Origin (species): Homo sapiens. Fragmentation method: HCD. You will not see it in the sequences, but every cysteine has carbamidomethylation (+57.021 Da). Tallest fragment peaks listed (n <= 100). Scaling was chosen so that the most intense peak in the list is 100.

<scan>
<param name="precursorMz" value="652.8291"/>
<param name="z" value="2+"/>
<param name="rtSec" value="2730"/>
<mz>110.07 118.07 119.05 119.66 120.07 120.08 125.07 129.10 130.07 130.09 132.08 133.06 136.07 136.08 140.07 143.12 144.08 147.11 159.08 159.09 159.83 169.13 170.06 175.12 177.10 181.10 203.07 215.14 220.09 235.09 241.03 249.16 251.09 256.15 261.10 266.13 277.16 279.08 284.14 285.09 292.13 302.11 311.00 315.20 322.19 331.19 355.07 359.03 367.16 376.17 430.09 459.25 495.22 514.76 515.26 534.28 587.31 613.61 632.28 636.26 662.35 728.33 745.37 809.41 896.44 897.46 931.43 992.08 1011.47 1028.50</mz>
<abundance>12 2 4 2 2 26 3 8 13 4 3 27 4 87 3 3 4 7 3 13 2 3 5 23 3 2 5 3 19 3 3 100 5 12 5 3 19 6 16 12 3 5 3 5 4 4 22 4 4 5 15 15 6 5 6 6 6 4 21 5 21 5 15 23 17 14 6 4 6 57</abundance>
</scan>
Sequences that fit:
* LYPWIHQFSN: almost certain
PTMs: none
Chemical formula: C64H85N15O15
Calculated mass: 1303.6350 Da
Error: +6.7 ppm
From protein: Carnosine N-methyltransferase (CARNMT1, Q8N4J0)
Neutral mass: 1303.644 Da
Peak annotations: 110.07 imm. H, 120.08 imm. F, 133.06 y1, 136.08 imm. Y, 159.09 imm. W, 203.07 y2-NH3, 220.09 y2, 249.16 a2, 256.15 internal-PW-CO, 266.13 internal-HQ, 277.16 b2, 284.14 internal-PW, 367.16 y3, 495.22 y4, 514.76 y8++, 515.26 y8++ isotope, 534.28 b8-H2O++, 632.28 y5, 662.35 internal-PWIHQ, 728.33 y6-NH3, 745.37 y6, 809.41 internal-PWIHQF, 1011.47 y8-NH3, 1028.50 y8